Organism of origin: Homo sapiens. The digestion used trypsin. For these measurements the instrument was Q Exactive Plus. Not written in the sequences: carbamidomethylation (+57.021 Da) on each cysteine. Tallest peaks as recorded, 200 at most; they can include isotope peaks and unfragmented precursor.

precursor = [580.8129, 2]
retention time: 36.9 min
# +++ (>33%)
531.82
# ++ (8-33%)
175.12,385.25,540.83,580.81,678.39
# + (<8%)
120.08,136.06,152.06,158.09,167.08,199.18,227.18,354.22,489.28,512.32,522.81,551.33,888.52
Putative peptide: LLERPS[Phospho]PIR (confident, 99%)
PTMs: phosphorylation on S6 | Formula: C48H86N15O16P | Precursor mass error: -0.2 ppm | Share of listed intensity explained: 79% | Cleavages seen: 4 of 8 | Protein match: RNA-binding protein 15 (RBM15, Q96T37) | Location: 695-703 | Protein's organism: Homo sapiens | Observed mass: 1159.611 Da | Peptide ends: one end was not made by the enzyme | Stretches of unproven order: E3-R4, P5-S6, P7-I8
Fragment matches: 158.09 y1-NH3, 175.12 y1, 199.18 a2, 227.18 b2, 354.22 y6-H3PO4(2+), 385.25 y3, 512.32 b4, 531.82 p-H3PO4(2+), 551.33 y5-H3PO4, 580.81 p(2+), 678.39 b6-H3PO4, 888.52 b8-H3PO4